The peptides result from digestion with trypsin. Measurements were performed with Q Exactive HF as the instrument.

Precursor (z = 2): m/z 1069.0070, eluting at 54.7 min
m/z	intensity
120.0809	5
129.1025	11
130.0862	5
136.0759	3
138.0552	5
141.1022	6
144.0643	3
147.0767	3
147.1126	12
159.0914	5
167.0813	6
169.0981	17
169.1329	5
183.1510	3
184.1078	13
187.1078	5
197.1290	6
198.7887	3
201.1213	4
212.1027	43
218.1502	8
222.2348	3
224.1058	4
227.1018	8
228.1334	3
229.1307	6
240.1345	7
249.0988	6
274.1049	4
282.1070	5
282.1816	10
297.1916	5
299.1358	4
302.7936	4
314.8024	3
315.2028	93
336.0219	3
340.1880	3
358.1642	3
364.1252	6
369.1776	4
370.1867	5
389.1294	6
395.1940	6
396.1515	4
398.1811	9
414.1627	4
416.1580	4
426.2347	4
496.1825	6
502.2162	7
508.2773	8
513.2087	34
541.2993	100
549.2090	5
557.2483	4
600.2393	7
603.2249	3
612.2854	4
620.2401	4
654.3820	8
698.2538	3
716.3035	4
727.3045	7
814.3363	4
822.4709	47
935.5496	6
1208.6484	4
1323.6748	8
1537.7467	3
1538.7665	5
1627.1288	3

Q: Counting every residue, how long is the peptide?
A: Residues: 20.

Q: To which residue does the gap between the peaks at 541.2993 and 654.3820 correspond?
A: The difference is 113.0827, which corresponds to leucine or isoleucine (L/I), residue mass 113.0841.

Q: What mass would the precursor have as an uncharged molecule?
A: From (m/z − 1.00728) × 2 we get 2135.999 Da.

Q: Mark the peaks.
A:
147.1126 → y1 +K
218.1502 → y2 +A
315.2028 → y3 +P
541.2993 → y5 +PE
654.3820 → y6 +I
822.4709 → y8 +PA
935.5496 → y9 +L
1208.6484 → y12 +SDA
1323.6748 → y13 +D
414.1627 → b4
600.2393 → b5 +W
814.3363 → b7 +DV
129.1025 → y1-H2O
130.0862 → y1-NH3
201.1213 → y2-NH3
297.1916 → y3-H2O
426.2347 → y4-H2O
282.1070 → b3-H2O
396.1515 → b4-H2O
141.1022 → internal PA-CO
169.0981 → internal PA
184.1078 → internal PN-CO
212.1027 → internal PN
227.1018 → internal PE
274.1049 → internal SDA
282.1816 → internal ALP
299.1358 → internal SPN
340.1880 → internal IPE
389.1294 → internal DSDA
395.1940 → internal PEPA
398.1811 → internal PNW
416.1580 → internal NWD
508.2773 → internal PAIPE
513.2087 → internal PNWD
727.3045 → internal PNWDVD
159.0914 → imm W

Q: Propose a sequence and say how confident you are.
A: DSPNWDVDSDALPAIPEPAK
Confidence: secure, 99%

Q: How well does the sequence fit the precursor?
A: m/z (calc) = 1069.0078; error = -0.8 ppm.

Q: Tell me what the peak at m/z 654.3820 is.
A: For m/z 654.3820, the assignment is y6: the last 6 residues (IPEPAK), charge 1+.

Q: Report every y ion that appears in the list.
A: y1, y2, y3, y5, y6, y8, y9, y12 and y13.

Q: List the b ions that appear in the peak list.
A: b4, b5 and b7.